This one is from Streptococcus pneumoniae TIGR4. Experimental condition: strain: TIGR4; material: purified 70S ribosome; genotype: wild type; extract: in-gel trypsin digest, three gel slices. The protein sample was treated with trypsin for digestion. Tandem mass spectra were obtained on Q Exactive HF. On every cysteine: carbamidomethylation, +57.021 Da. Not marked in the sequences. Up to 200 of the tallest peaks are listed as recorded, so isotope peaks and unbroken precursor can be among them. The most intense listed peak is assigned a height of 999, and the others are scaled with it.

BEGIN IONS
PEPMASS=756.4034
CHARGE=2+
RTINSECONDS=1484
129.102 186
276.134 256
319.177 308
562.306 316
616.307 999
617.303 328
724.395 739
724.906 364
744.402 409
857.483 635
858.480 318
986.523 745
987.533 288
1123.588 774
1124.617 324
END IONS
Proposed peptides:
1. M[+15.9949]KLHELKPAEGSR (99%)
Elemental formula: C64H110N20O20S | Matched intensity: 72% | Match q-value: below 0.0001 | Source protein: Large ribosomal subunit protein uL15 (rplO, Q97SU3) | Location: 1-13 | Species: Streptococcus pneumoniae | Observed mass: 1510.792 Da | Order not shown by the fragments: M1-K2, P8-E10, G11-R13
Identified fragments:
b2: 276.134
y3: 319.177
y10^2+: 562.306
y6: 616.307
y7: 744.402
y8: 857.483
y8 13C: 858.480
y9: 986.523
y9 13C: 987.533
y10: 1123.588